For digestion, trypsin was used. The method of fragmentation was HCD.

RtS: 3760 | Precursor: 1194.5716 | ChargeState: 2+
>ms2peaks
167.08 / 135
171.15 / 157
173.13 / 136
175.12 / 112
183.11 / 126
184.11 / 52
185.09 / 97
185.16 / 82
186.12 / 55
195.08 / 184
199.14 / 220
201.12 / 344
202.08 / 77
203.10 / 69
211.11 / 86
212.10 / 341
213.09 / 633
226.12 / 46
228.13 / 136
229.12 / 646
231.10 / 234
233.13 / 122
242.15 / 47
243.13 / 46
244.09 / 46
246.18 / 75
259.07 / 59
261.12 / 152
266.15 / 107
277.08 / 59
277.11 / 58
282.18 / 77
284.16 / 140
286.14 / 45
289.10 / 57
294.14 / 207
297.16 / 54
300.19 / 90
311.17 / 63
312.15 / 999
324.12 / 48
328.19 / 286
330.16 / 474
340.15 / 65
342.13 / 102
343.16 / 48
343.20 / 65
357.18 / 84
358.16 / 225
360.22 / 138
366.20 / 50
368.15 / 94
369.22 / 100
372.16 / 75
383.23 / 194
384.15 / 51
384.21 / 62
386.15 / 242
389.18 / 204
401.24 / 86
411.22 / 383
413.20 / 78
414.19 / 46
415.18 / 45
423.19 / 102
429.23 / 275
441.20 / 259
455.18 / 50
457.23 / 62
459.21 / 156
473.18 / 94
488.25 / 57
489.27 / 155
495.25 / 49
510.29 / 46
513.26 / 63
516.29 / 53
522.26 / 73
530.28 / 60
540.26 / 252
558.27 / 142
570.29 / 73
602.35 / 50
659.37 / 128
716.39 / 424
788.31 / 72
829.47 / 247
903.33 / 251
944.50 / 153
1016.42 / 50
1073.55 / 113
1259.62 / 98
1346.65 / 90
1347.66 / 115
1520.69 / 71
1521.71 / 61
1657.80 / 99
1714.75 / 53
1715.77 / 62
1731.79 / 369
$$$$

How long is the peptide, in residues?
21 amino acid residues.

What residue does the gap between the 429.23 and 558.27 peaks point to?
The gap amounts to 129.04; the matching residue is glutamate (E) at residue mass 129.04.

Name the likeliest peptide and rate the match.
ETVVEVPNC(pam)SWEDIGGLENVK
P(correct): 90%

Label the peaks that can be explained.
203.10: a2
213.09: b2-H2O
228.13: int. IGG
231.10: b2
246.18: y2
282.18: int. TVV-H2O
286.14: int. DIG
300.19: int. TVV
311.17: int. VPN
312.15: b3-H2O
328.19: int. VVE
330.16: b3
343.16: int. ENV
343.20: y3-NH3
357.18: int. LEN
358.16: int. EDI
360.22: y3
386.15: int. PNC(pam)
401.24: a4
411.22: b4-H2O
415.18: int. EDIG
429.23: b4
473.18: int. PNC(pam)S
489.27: y4
530.28: a5
540.26: b5-H2O
558.27: b5
602.35: y5
659.37: y6
716.39: y7
829.47: y8
944.50: y9
1073.55: y10
1259.62: y11
1346.65: y12
1347.66: y12 isotope
1520.69: y13
1714.75: y15-NH3
1731.79: y15

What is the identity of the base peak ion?
The peak at m/z 312.15 comes from b3-H2O, that is, the first 3 residues (ETV), charge 1+ after loss of water.

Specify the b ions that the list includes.
b2, b3, b4 and b5.

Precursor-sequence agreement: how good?
By calculation the m/z is 1194.5730, which means an error of -1.2 ppm.